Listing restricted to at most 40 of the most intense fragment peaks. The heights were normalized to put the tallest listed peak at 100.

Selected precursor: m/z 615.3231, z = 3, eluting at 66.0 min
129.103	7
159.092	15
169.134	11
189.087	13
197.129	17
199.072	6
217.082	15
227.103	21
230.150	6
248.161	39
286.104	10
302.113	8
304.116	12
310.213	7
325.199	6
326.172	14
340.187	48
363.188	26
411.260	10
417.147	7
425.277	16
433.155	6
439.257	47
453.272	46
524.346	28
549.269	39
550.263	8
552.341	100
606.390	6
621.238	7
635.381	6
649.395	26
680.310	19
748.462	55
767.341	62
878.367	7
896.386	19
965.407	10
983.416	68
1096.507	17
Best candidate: VPELIPVISESMWDTK
How sure: near certain, 99%
Modified residues: none
Elemental formula: C84H134N18O26S
Calculated mass: 1842.9437 Da
Mass error: +2.0 ppm
Share of listed intensity explained: 94%
Bond coverage: 13 of 15
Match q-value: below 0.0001
Protein match: Elongation factor 3 (FUG_LOCUS416569, A0A2H3GMK4)
Residues: 173-188
Neutral mass: 1842.947 Da
Stretches of unproven order: V1-P2, T15-K16
Explained peaks:
129.10 → y1-18
159.09 → imm(W)
169.13 → a2
189.09 → int. SE-28
197.13 → b2
199.07 → int. SE-18
217.08 → int. SE
227.10 → int. PE
230.15 → y2-18
248.16 → y2
286.10 → int. SES-18
302.11 → int. WD
304.12 → int. SES
310.21 → int. IPV
326.17 → b3
340.19 → int. PEL
363.19 → y3
411.26 → a4
433.16 → int. MWD
439.26 → b4
453.27 → int. PELI
524.35 → a5
549.27 → y4
552.34 → b5
649.40 → b6
680.31 → y5
748.46 → b7
767.34 → y6
878.37 → y7-18
896.39 → y7
965.41 → y8-18
983.42 → y8
1096.51 → y9

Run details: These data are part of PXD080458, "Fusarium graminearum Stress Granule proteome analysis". Organism of origin: Fusarium graminearum. Stress granule-enriched fraction separated by SDS-PAGE; bands excised and trypsin digested; EASY-nLC-1000 with PepMap C18, 90 min gradient; Q Exactive, positive mode, data-dependent top-10 HCD. Conditions of this sample: extract: stress granule-enriched fraction. Enzyme used for proteolysis: trypsin. The data come from Q Exactive.